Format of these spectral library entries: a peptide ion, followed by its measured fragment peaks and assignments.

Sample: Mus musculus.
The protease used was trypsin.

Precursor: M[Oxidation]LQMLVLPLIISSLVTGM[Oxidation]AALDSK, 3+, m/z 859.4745
101.071 (13) "imm(Q)"
110.071 (8)
120.081 (34)
129.102 (19) "y1-H2O"
136.075 (23)
147.112 (17) "y1"
169.133 (8)
175.119 (10)
183.113 (11) "int. IS-H2O"
183.149 (13) "int. LP-CO"
200.139 (42)
201.122 (10) "int. IS"
211.143 (24) "int. LP"
221.127 (8)
228.134 (25)
233.131 (17) "a2"
234.145 (33) "y2"
261.126 (19) "b2"
270.147 (10)
311.172 (26)
324.227 (27) "int. LPL"
329.180 (10)
349.171 (19) "y3"
389.185 (32) "b3"
404.223 (10)
409.320 (8)
423.235 (11)
437.314 (12) "int. LPLI"
458.238 (8)
462.258 (17) "y4"
471.765 (34)
520.227 (12) "b4"
528.301 (25)
533.286 (21) "y5"
584.843 (37)
604.327 (25) "y6"
633.315 (26) "b5"
641.388 (11)
706.447 (9)
732.375 (66) "b6"
744.383 (21) "y8-CH4SO"
746.382 (9)
751.363 (12) "y7"
808.384 (45) "y8"
828.412 (16)
844.440 (8)
845.455 (100) "b7"
909.429 (69) "y9"
942.504 (10) "b8"
944.515 (36)
1008.497 (59) "y10"
1055.602 (46) "b9"
1094.484 (13)
1095.493 (32)
1096.481 (9)
1121.583 (12) "y11"
1168.672 (25) "b10"
1208.608 (13) "y12"
1231.629 (11)
1241.555 (12)
1242.557 (30)
1295.639 (27) "y13"
1389.631 (20)
1490.665 (16)
Probability: 0.99